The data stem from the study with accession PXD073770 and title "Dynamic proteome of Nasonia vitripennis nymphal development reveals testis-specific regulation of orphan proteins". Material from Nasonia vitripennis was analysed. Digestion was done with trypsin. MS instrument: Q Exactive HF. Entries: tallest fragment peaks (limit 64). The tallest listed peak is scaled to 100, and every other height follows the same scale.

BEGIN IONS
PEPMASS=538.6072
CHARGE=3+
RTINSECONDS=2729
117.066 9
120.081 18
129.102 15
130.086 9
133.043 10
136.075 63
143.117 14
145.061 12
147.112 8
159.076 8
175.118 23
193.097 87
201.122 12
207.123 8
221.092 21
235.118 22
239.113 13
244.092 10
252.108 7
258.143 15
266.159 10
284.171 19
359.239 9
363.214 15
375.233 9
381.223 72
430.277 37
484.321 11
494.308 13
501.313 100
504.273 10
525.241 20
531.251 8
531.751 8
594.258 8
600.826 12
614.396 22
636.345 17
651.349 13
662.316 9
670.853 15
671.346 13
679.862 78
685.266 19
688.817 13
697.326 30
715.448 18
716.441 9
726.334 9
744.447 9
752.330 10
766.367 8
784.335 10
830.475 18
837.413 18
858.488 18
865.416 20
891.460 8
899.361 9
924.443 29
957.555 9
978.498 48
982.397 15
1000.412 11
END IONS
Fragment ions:
y1	175.118
y3	359.239
y4	430.277
y5	501.313
y6	614.396
y7	715.448
y8	830.475
b2	239.113
b5	525.241
b6	685.266
b7	784.335
b8	899.361
b9	1000.412
b9-H2O	982.397
immonium C(cam)	133.043
Sequence: THSQAC[Carbamidomethyl]VDTIAAAIR
Conf.: 99%
PTMs: carbamidomethylation on C6
Monoisotopic mass: 1612.7991 Da
Precursor error: +0.4 ppm
Intensity explained: 27%
Backbone bonds with an ion: 10 of 14
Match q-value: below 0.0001
Protein match: Serine protease K12H4.7 (A0A7M7QNF4)
Residues: 218-232
Observed mass: 1612.800 Da
Stretches of unproven order: T1-H2, S3-A5, A13-I14
Probable co-eluting peptide: SGISADQVNHLLPHK (3+), giving b2 145.061, y1 147.112, b3 258.143, y2 284.171, y3 381.223, y4 494.308, y6 744.447, y7 858.488, y8 957.555